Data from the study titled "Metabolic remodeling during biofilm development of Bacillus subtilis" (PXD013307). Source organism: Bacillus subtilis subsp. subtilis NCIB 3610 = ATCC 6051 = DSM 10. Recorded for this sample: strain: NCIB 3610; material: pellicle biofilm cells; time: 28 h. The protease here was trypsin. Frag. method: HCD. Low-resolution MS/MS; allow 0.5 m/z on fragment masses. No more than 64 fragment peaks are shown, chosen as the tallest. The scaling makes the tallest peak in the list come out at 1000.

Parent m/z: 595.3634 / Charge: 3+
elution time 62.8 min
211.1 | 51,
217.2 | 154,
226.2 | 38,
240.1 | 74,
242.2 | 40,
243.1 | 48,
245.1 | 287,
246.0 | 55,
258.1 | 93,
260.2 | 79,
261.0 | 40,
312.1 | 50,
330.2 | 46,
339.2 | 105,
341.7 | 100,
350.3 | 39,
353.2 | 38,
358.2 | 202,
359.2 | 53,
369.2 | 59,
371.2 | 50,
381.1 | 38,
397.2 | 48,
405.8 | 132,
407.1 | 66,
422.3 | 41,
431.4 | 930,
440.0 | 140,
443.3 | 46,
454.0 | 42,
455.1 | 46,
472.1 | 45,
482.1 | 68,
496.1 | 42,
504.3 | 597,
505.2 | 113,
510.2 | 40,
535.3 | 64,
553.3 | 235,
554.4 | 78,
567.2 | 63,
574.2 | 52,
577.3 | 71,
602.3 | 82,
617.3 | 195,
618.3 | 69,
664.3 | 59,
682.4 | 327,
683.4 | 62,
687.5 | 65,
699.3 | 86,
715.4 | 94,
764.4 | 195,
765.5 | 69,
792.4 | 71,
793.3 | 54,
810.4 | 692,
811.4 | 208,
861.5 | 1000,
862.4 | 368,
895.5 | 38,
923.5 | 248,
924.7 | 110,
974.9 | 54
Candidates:
- KPITIEQLPFLPFIK [secure, 99%]
PTMs: none
Molecular formula: C89H142N18O20
Bond coverage: 11 of 14
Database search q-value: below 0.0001
Observed mass: 1783.068 Da
Residues whose order the peaks leave open: K1-P2, T4-I5, I14-K15
Labelled peaks: 861.5 (y7+), 431.4 (y7++), 810.4 (b7+), 504.3 (y4+), 862.4 (y7+ 13C), 682.4 (b6+), 923.5 (b8+), 553.3 (b5+), 811.4 (b7+ 13C), 617.3 (y5+), 764.4 (y6+), 405.8 (b7++), 505.2 (y4+ 13C), 924.7 (b8+ 13C), 339.2 (b3+), 341.7 (b6++), 260.2 (y2+), 554.4 (b5+ 13C), 792.4 (b7-H2O+), 765.5 (y6+ 13C), 618.3 (y5+ 13C), 407.1 (y3+), 535.3 (b5-H2O+), 683.4 (b6+ 13C), 243.1 (y2-NH3+), 242.2 (y2-H2O+), 226.2 (b2+)